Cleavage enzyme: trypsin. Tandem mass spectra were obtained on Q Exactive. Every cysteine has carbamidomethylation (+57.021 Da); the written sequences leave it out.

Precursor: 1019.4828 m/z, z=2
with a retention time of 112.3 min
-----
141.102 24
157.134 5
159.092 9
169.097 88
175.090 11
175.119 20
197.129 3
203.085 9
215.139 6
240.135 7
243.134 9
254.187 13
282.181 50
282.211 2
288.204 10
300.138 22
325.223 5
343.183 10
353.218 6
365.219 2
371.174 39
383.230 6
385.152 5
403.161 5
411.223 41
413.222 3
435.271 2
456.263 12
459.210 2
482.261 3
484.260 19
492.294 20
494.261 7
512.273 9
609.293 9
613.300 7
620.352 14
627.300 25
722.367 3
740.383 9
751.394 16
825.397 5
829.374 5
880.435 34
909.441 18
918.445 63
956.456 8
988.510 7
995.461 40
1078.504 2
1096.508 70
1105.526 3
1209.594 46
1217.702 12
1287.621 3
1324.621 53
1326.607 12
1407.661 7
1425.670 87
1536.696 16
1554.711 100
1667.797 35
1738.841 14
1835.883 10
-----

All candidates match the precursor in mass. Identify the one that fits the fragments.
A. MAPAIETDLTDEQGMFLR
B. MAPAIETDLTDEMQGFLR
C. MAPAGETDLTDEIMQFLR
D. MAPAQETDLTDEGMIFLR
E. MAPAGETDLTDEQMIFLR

Option B.

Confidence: 0.99
Assignments: {"int AP-CO": 141.102, "int AP": 169.097, "a2": 175.090, "y1": 175.119, "int LT-H2O": 197.129, "b2": 203.085, "int LT": 215.139, "int APA": 240.135, "int IE": 243.134, "int PAI": 282.181, "y2": 288.204, "b3": 300.138, "int APAI": 353.218, "b4": 371.174, "int PAIE": 411.223, "y3": 435.271, "a5": 456.263, "int IETD": 459.210, "b5": 484.260, "y4": 492.294, "int PAIET": 512.273, "b6": 613.300, "y5": 620.352, "int PAIETD": 627.300, "y6": 751.394, "y14-H2O^2": 825.397, "b8": 829.374, "y7": 880.435, "y16-H2O^2": 909.441, "y16^2": 918.445, "y8": 995.461, "y9-H2O": 1078.504, "y9": 1096.508, "y10": 1209.594, "y11": 1324.621, "y12-H2O": 1407.661, "y12": 1425.670, "y13-H2O": 1536.696, "y13": 1554.711, "y14": 1667.797, "y15": 1738.841, "y16": 1835.883}